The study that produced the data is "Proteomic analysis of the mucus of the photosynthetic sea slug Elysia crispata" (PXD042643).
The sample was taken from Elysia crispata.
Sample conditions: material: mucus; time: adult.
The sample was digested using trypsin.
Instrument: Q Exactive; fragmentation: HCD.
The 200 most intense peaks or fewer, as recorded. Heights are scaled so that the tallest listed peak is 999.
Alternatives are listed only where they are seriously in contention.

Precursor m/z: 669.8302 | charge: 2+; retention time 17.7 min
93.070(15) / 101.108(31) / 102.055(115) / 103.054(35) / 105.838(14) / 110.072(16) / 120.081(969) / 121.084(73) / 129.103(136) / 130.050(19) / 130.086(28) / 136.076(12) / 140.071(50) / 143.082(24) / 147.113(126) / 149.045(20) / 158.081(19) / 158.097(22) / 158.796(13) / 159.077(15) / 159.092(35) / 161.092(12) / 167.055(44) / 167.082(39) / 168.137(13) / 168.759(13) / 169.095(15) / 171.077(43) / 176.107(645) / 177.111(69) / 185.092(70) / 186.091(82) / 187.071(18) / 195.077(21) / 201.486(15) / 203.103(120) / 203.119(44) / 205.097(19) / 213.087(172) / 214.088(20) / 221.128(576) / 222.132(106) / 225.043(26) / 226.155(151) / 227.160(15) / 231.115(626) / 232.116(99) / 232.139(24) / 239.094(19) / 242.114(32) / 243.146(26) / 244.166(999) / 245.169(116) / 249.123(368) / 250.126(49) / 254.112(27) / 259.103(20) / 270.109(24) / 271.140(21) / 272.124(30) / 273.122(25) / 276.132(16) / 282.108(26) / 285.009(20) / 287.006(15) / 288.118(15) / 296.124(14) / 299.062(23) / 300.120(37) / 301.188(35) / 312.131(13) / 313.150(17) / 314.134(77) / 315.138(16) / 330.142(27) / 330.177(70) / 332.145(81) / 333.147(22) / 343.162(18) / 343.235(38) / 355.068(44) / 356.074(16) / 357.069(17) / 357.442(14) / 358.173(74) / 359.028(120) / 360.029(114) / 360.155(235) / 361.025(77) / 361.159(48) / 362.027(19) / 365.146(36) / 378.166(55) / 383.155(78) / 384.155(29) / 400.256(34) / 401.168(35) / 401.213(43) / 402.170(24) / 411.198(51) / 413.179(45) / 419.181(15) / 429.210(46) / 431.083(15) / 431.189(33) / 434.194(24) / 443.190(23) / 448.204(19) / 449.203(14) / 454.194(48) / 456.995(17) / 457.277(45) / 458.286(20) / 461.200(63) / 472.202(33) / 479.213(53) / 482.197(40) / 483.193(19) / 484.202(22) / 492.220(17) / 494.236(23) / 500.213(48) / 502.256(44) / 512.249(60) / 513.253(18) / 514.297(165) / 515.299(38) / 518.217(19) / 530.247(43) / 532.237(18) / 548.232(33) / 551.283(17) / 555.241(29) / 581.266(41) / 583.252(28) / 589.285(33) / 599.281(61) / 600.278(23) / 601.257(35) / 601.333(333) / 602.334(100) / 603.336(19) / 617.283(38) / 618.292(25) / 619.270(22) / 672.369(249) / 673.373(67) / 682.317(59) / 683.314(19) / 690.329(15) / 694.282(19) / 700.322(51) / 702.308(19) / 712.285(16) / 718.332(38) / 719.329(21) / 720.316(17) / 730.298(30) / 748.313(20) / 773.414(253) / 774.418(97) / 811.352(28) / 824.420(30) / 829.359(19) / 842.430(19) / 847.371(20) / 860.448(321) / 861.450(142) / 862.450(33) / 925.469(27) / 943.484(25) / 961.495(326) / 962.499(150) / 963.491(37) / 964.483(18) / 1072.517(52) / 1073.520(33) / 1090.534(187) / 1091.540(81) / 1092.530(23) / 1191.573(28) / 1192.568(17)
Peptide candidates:
* FTETSTASGGGVPK	99%
Molecular formula: C57H91N15O22
Theoretical neutral mass: 1337.6463 Da
Precursor error: -0.3 ppm
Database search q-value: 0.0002
Order not shown by the fragments: F1-T2
Annotated peaks: [(147.11, "y1"), (244.17, "y2"), (343.24, "y3"), (400.26, "y4"), (457.28, "y5"), (514.30, "y6"), (601.33, "y7"), (672.37, "y8"), (773.41, "y9"), (860.45, "y10"), (961.50, "y11"), (1090.53, "y12"), (249.12, "b2"), (378.17, "b3"), (479.21, "b4"), (129.10, "y1-18"), (130.09, "y1-17"), (226.16, "y2-18"), (842.43, "y10-18"), (943.48, "y11-18"), (231.12, "b2-18"), (360.16, "b3-18"), (461.20, "b4-18"), (548.23, "b5-18"), (720.32, "b7-18"), (221.13, "a2"), (159.08, "internal AS"), (259.10, "internal SGGG"), (271.14, "internal GGGV"), (314.13, "internal TET-18"), (332.15, "internal TET"), (419.18, "internal TETS"), (101.11, "imm(K)"), (102.06, "imm(E)"), (120.08, "imm(F)"), (121.08, "imm(F) isotope"), (222.13, "a2 isotope"), (227.16, "y2-18 isotope"), (232.12, "b2-18 isotope"), (245.17, "y2 isotope"), (250.13, "b2 isotope"), (315.14, "internal TET-18 isotope"), (333.15, "internal TET isotope"), (361.16, "b3-18 isotope"), (515.30, "y6 isotope"), (602.33, "y7 isotope"), (603.34, "y7 2nd isotope"), (673.37, "y8 isotope"), (774.42, "y9 isotope"), (861.45, "y10 isotope"), (862.45, "y10 2nd isotope"), (962.50, "y11 isotope"), (1091.54, "y12 isotope")]